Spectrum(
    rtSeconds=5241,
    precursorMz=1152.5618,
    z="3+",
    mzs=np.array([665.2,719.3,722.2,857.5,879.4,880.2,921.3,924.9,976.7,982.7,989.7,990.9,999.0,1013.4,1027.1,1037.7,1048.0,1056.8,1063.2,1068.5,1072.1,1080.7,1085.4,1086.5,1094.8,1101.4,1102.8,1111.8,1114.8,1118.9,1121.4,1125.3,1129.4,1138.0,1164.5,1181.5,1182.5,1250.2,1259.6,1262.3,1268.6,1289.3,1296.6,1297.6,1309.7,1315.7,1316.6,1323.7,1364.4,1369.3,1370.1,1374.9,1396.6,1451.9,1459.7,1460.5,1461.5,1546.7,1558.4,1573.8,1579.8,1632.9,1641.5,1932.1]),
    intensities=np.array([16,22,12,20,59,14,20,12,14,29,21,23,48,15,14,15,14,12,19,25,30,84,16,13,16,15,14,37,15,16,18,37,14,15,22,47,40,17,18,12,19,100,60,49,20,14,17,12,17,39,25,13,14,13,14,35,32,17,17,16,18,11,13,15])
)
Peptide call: HIQNLLC[Carbamidomethyl]PSTPLFFNTLYDPYQEGADFVR (90%)
Precursor error: -0.6 ppm
Explained intensity: 47%
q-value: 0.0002
Observed mass: 3454.664 Da
Residues whose order the peaks leave open: H1-L6, P8-T10, P11-L17, P20-Y21, Q22-E23, G24-A25, D26-V28
Assignments: 719.3 b6 | 879.4 b7 | 880.2 b7 13C | 921.3 y8 | 999.0 b17++ | 1080.7 b18++ | 1164.5 b10 | 1181.5 y10 | 1182.5 y10 13C | 1259.6 b21-NH3++ or b21-H2O++ | 1268.6 b21++ | 1289.3 y22++ | 1296.6 y11 | 1297.6 y11 13C | 1369.3 y23++ | 1396.6 b23++ | 1459.7 y12 | 1460.5 b25++ | 1641.5 b28++

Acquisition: Digest: trypsin. Fragmentation | CID. Fragments were measured at unit resolution, so match them within 0.5 m/z.